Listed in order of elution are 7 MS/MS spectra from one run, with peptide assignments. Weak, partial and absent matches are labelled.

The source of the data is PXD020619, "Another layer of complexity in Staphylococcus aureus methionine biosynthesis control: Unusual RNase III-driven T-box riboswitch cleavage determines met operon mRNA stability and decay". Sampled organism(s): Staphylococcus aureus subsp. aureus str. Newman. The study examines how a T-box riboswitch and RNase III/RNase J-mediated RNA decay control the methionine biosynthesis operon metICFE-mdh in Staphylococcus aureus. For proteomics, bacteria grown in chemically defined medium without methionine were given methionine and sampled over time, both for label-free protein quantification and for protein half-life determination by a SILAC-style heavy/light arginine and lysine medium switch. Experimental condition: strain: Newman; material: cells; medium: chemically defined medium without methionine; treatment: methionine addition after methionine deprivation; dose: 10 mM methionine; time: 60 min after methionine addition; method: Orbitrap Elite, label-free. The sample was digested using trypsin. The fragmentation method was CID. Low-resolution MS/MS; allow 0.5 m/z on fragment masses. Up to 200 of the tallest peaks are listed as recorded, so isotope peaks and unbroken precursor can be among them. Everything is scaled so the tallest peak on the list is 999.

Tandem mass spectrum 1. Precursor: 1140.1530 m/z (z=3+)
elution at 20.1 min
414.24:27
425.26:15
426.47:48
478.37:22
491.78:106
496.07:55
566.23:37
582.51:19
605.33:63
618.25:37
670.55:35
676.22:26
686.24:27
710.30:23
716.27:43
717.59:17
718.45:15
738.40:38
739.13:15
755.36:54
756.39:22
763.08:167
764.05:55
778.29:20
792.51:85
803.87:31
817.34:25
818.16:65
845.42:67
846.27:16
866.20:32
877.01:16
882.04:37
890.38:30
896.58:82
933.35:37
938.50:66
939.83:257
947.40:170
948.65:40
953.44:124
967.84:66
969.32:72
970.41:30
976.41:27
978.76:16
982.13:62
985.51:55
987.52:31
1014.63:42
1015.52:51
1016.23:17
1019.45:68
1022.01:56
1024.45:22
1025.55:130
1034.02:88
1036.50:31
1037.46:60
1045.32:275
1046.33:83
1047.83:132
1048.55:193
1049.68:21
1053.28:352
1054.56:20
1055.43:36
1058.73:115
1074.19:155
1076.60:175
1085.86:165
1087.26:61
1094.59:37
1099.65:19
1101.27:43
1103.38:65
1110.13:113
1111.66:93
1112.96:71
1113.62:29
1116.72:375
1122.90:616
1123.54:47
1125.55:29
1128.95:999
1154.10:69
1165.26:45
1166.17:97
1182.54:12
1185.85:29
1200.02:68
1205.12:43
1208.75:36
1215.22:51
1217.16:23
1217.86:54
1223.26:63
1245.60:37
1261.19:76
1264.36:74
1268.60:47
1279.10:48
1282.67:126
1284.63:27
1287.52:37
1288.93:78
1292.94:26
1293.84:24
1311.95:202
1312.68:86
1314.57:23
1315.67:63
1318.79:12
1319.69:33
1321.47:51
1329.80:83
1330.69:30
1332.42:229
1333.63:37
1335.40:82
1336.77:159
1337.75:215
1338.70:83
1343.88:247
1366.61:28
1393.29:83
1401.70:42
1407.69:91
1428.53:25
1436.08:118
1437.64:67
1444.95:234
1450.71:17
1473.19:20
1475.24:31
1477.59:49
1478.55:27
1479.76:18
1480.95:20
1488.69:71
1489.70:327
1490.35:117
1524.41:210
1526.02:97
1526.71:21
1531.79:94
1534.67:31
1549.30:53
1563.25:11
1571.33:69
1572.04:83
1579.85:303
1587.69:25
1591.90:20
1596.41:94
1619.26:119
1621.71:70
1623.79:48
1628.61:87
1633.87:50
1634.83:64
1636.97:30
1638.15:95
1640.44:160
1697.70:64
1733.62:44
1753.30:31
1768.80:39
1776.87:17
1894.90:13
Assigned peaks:
y5 716.27
y6 845.42
y8 1111.66
y10 1337.75
y13 1640.44
y14 1768.80
y15++ 953.44
y17++ 1045.32
y18++ 1110.13
y22++ 1332.42
y24++ 1444.95
y26++ 1531.79
y27++ 1596.41
b7 755.36
b9 985.51
b12 1329.80
b17++ 947.40
b27++ 1579.85
b27+++ 1053.28
b25-H2O++ 1407.69
b7 iso1 756.39
y6 iso1 846.27
b12 iso1 1330.69
y10 iso1 1338.70
Assignment: QVESSHSTESQEPSHQDSTPQ[+0.9840]HEEEYYNK (confidence 50%); alternatively QVESSHSTESQEPSHQ[+0.9840]DSTPQHEEEYYNK (confidence 25%); alternatively QVESSHSTESQEPSHQDSTPQHEEEYYNK at M+1 (confidence 10%)

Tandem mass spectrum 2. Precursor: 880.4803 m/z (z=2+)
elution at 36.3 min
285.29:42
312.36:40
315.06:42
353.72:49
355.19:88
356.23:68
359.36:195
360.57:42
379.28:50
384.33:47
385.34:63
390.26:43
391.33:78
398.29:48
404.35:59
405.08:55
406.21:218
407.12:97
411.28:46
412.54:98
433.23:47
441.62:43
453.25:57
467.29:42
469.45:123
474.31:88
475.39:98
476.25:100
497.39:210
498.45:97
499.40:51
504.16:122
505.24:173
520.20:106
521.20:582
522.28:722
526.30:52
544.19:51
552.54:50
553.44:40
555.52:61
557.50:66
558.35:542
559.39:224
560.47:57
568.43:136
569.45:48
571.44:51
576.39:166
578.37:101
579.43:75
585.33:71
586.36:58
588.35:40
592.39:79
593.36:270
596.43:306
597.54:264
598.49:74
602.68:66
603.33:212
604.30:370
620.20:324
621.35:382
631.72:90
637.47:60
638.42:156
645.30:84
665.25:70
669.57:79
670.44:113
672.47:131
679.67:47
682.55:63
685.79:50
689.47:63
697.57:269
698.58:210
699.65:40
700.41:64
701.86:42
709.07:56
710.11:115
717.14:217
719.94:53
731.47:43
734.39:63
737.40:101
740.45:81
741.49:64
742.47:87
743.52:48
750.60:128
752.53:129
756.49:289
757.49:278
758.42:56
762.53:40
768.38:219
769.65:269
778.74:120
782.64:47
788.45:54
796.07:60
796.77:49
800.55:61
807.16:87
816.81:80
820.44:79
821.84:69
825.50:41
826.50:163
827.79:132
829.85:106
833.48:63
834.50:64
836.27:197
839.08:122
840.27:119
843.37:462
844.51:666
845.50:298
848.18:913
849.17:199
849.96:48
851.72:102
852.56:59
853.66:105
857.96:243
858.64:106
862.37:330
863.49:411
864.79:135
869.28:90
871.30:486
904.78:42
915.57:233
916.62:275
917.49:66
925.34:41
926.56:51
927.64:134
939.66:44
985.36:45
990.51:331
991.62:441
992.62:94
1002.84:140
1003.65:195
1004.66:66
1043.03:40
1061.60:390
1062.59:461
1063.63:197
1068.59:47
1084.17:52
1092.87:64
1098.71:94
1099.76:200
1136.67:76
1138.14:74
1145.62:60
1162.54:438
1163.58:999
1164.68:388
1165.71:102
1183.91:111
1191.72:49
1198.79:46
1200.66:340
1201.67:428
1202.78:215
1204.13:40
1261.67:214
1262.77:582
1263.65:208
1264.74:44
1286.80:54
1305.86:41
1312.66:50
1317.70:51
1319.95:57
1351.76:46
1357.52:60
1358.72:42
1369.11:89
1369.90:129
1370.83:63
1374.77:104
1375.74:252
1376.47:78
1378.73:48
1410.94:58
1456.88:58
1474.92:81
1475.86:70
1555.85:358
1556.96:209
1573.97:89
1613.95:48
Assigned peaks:
y4 390.26
y6 558.35
y8 756.49
y9 843.37
y10 990.51
y11 1061.60
y12 1162.54
y13 1261.67
y14 1374.77
y15++ 737.40
b3 285.29
b4 384.33
b5 497.39
b6 596.43
b7 697.57
b8 768.38
b9 915.57
b11 1099.76
b12 1200.66
y9-H2O 825.50
y16-NH3 1555.85
b6-H2O 578.37
b8-H2O 750.60
b14-NH3 1351.76
a5 469.45
a6 568.43
a7 669.57
a8 740.45
prec-NH3++ 871.30
y6 iso1 559.39
y16-NH3 iso1 1556.96
Assignment: GKVVLVTAM[+15.9949]SPTPAGEGK at M+2 (confidence 99%)

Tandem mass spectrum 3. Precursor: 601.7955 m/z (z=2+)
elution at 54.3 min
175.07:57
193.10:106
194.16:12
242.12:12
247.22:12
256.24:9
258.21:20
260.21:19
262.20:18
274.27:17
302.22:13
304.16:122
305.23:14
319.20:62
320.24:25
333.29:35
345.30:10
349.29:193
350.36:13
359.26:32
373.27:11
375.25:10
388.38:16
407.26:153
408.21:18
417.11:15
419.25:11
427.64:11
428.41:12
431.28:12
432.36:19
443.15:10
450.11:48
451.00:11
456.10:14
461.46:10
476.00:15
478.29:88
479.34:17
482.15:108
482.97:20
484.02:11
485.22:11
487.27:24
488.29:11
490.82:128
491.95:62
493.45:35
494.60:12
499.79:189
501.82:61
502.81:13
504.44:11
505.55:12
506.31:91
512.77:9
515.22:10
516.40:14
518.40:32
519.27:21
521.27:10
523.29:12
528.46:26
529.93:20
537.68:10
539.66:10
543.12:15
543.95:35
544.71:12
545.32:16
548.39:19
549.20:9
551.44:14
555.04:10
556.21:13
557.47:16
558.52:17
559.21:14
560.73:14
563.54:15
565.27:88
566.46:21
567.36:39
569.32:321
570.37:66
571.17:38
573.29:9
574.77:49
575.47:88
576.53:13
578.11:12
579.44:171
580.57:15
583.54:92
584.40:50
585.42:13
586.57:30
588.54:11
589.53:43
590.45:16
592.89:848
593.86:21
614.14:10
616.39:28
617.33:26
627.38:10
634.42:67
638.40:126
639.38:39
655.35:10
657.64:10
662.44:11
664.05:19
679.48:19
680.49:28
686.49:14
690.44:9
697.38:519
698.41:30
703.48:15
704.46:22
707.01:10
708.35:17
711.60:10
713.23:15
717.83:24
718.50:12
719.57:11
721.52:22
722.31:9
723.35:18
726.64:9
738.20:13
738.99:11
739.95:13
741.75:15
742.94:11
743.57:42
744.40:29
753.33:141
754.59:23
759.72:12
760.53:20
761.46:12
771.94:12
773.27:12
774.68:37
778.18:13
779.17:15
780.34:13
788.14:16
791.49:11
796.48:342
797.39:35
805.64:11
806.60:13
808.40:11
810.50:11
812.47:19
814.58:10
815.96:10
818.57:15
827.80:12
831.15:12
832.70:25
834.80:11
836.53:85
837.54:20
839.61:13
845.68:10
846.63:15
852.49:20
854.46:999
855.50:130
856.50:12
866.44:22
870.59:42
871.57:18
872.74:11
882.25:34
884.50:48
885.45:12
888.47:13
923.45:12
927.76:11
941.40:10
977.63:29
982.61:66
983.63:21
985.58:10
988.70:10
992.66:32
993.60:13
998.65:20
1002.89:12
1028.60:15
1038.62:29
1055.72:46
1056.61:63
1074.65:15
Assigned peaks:
y2 333.29
y4 567.36
y5 638.40
y6 753.33
y7 854.46
y8 982.61
b2 349.29
b4 565.27
b7 870.59
b8 1056.61
y7-H2O 836.53
b8-H2O 1038.62
a1 193.10
prec-H2O++ 592.89
b2 iso1 350.36
b4 iso1 566.46
y5 iso1 639.38
y7-H2O iso1 837.54
y7 iso1 855.50
b7 iso1 871.57
y8 iso1 983.63
Assignment: [+57.0215]-YKTDASFWK (confidence 80%)

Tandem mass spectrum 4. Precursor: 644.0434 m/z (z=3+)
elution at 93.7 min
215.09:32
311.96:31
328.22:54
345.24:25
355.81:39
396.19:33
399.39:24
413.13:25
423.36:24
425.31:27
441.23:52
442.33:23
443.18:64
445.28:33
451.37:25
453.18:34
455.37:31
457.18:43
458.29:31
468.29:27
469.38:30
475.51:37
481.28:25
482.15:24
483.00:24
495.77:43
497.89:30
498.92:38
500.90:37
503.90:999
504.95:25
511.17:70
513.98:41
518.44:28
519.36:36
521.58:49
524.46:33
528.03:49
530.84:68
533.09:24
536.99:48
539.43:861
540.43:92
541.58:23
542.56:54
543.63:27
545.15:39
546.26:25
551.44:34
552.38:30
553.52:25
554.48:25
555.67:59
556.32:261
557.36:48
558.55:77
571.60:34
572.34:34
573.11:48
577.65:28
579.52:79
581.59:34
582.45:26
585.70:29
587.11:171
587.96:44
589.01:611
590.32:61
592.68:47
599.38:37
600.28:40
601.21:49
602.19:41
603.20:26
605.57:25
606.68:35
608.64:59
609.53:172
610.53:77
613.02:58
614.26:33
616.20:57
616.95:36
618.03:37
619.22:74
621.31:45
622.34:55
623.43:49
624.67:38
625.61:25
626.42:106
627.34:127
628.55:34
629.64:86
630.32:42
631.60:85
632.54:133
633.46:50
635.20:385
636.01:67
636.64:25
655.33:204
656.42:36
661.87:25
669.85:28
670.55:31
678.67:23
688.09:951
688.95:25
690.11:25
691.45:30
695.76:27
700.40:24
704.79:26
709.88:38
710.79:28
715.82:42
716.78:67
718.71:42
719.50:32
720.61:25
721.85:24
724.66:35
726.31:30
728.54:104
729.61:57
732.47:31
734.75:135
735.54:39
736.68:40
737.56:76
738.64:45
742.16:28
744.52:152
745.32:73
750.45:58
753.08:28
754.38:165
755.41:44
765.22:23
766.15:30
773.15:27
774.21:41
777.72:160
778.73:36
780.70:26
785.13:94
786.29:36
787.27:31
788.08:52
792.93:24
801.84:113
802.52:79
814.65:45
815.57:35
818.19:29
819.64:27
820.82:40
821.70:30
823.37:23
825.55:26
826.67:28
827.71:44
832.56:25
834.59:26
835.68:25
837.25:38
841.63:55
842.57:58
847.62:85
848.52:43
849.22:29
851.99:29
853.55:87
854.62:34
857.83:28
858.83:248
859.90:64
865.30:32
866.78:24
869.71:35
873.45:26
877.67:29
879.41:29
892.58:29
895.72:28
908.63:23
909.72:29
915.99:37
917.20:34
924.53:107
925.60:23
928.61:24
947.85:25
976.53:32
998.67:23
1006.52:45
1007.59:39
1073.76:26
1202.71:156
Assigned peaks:
y3 345.24
y9++ 503.90
y11++ 589.01
y13++ 688.09
y14++ 744.52
y15++ 801.84
y16++ 858.83
b2 215.09
b4 443.18
b5 556.32
b6 655.33
b7 754.38
b8 853.55
b9 924.53
a6 627.34
y5 or y10++ 539.43
b5 iso1 557.36
b6 iso1 656.42
b7 iso1 755.41
b8 iso1 854.62
b9 iso1 925.60
Assignment: VDLDLVVVAPNAK[+57.0215]PPVAR (confidence 60%)

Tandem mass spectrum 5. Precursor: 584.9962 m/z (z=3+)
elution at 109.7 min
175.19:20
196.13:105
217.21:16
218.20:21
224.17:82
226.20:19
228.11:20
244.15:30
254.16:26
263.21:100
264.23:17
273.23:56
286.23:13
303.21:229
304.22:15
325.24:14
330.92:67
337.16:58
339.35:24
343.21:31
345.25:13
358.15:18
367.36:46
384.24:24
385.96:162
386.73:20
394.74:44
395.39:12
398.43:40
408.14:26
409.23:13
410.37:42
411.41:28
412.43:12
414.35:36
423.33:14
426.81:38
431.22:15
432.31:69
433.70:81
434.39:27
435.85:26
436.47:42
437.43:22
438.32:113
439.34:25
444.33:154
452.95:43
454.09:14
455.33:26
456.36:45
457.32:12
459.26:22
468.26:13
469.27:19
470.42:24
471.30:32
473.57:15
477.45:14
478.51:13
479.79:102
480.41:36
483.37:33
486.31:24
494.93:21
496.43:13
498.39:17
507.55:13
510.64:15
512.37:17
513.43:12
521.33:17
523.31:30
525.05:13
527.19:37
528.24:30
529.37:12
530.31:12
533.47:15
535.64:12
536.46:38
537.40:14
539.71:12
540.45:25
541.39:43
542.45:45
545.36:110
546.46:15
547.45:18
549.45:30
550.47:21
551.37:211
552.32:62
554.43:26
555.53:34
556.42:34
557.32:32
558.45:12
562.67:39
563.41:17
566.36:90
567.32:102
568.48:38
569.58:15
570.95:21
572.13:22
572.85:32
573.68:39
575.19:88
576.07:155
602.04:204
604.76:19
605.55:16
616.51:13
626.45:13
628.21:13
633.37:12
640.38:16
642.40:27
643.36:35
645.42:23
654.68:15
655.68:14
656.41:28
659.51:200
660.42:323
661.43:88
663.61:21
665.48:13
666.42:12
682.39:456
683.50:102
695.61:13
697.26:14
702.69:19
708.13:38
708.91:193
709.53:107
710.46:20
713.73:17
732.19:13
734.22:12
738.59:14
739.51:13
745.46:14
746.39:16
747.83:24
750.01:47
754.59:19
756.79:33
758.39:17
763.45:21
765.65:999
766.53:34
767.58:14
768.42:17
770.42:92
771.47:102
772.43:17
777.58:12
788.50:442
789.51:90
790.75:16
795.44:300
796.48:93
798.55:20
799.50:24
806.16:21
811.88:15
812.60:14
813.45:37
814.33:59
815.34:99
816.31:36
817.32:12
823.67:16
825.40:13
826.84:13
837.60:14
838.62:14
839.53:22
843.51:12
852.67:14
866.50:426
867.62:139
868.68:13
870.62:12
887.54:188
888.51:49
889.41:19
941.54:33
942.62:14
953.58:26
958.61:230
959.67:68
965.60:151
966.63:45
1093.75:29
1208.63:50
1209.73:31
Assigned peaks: none made
Assignment: not identified

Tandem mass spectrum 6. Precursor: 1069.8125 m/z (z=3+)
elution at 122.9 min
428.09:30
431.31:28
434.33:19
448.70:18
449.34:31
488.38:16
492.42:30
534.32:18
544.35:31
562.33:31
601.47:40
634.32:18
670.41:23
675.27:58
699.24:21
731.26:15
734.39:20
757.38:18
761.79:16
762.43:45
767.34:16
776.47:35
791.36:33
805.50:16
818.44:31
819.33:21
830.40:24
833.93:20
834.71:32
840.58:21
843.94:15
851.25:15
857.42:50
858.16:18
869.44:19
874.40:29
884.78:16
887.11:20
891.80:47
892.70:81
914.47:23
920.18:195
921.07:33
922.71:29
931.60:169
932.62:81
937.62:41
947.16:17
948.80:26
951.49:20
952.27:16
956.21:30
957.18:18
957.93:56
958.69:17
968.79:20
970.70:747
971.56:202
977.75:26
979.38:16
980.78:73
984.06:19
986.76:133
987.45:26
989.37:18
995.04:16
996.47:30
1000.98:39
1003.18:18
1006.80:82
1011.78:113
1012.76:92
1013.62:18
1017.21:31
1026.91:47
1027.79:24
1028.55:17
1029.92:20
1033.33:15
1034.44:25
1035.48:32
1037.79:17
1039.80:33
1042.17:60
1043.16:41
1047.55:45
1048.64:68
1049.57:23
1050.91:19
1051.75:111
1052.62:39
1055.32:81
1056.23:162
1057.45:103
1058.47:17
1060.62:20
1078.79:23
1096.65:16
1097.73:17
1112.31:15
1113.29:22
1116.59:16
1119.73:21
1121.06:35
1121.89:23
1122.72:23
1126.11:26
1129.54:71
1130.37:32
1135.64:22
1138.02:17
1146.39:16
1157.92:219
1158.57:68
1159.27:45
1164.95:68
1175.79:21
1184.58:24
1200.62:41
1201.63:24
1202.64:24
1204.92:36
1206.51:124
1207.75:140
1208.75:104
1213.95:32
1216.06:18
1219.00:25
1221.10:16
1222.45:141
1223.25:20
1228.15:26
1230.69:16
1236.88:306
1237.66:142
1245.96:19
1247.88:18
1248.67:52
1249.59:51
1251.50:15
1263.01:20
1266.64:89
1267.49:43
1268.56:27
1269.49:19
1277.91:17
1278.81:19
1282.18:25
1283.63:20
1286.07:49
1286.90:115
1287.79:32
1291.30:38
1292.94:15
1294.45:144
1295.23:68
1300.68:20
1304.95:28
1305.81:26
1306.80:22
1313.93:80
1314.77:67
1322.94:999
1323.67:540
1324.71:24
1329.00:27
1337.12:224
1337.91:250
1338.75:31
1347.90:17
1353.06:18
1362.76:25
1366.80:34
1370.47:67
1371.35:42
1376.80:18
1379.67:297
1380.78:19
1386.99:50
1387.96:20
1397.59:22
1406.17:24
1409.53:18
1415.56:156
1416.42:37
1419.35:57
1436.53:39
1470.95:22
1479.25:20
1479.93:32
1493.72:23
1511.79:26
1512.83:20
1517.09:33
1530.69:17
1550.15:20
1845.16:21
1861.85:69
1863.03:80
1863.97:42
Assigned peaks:
y11 1511.79
y15++ 970.70
y17++ 1055.32
y19++ 1157.92
y21++ 1236.88
y22++ 1294.45
y23++ 1322.94
y26+++ 1006.80
b4 449.34
b5 562.33
b7 734.39
b8 791.36
b13 1266.64
y24+++ or b18-H2O++ 920.18
b13 iso1 1267.49
y11 iso1 1512.83
Assignment: TSFLIGDGTGM[+15.9949]GLPESDYFAFEAC[+57.0215]EYRR at M+2 (confidence 99%)

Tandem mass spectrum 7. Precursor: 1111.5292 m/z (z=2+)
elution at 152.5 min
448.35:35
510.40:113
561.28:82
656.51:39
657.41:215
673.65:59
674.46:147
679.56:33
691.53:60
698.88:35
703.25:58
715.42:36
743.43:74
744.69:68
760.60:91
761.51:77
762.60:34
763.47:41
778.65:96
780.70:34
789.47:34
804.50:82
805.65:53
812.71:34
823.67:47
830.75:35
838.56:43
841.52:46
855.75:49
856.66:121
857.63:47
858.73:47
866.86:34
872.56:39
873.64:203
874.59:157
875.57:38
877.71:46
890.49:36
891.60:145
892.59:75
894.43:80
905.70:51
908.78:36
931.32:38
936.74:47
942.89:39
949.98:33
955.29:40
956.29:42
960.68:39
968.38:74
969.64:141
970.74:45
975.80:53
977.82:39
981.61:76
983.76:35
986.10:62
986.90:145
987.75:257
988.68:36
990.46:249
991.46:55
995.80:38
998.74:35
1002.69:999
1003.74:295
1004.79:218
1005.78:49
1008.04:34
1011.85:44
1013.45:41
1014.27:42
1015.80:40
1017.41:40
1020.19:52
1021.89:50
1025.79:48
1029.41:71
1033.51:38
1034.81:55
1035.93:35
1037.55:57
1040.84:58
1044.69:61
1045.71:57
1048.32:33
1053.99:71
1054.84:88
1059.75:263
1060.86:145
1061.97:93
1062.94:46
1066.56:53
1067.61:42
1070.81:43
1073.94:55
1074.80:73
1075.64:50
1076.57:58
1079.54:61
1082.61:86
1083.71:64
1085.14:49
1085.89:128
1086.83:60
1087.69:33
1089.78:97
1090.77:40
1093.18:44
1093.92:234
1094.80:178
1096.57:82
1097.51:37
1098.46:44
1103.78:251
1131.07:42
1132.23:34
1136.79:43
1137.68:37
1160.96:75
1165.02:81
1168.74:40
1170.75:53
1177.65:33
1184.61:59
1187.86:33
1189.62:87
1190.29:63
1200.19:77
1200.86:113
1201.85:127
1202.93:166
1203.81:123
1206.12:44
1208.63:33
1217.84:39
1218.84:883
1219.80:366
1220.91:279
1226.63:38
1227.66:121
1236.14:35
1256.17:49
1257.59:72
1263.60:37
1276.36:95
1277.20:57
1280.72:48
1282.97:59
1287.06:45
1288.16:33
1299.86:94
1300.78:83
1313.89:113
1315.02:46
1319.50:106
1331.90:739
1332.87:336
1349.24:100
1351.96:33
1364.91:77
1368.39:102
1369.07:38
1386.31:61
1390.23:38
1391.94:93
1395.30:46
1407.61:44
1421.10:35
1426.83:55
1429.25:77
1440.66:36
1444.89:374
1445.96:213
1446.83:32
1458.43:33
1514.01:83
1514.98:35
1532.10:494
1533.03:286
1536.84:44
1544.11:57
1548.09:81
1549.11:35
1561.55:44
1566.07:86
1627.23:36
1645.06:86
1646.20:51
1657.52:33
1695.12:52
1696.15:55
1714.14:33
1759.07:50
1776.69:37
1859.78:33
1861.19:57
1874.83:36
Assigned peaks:
y4 510.40
y5 657.41
y6 804.50
y7 905.70
y8 1002.69
y9 1103.78
y10 1218.84
y11 1331.90
y12 1444.89
y13 1532.10
y14 1645.06
y18++ 1054.84
b6 691.53
b7 778.65
b8 891.60
b14 1566.07
y10-H2O 1200.86
y10-NH3 1201.85
y11-H2O 1313.89
y13-H2O 1514.01
b5-NH3 561.28
b6-NH3 674.46
b7-H2O 760.60
b8-H2O 873.64
b9-NH3 987.75
b11-H2O 1202.93
b12-H2O 1299.86
b14-H2O 1548.09
b15-H2O 1695.12
y6 iso1 805.65
b8 iso1 892.59
b9-NH3 iso1 988.68
y8 iso1 1003.74
y10 iso1 1219.80
b12-H2O iso1 1300.78
y11-H2O iso1 1315.02
y11 iso1 1332.87
y12 iso1 1445.96
y13 iso1 1533.03
b14-H2O iso1 1549.11
y14 iso1 1646.20
Assignment: NQYGN[+0.9840]LSLLDTPTFFFGMR (confidence 50%); alternatively N[+0.9840]QYGNLSLLDTPTFFFGMR (confidence 25%); alternatively NQ[+0.9840]YGNLSLLDTPTFFFGMR (confidence 15%)